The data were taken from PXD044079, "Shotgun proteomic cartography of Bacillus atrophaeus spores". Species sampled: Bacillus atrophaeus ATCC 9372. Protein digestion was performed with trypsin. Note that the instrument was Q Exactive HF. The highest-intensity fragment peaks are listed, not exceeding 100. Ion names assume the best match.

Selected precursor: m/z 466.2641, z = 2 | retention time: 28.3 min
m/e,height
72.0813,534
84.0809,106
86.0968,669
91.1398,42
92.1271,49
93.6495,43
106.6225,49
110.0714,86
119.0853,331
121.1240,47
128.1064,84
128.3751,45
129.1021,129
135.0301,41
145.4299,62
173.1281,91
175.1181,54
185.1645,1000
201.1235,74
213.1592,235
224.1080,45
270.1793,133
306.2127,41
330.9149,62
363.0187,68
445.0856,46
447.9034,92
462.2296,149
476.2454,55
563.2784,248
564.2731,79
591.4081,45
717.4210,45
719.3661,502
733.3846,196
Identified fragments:
imm(V) 72.0813
imm(K-NH3) 84.0809
imm(L/I) 86.0968
y1-H2O 129.1021
internal-VT-CO 173.1281
a2 185.1645
internal-VT 201.1235
b2 213.1592
b3 270.1793
y5 462.2296
y6 563.2784
y8 719.3661
Sequence: VIGVTGSNGK 90%
Mods: none
Molecular formula: C39H70N12O14
Calculated mass: 930.5134 Da
Error: +0.2 ppm
Explained intensity: 69%
Cleavages seen: 4 of 9
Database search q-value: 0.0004
Species: Bacillus atrophaeus
Residues whose order the peaks leave open: V1-I2, G6-K10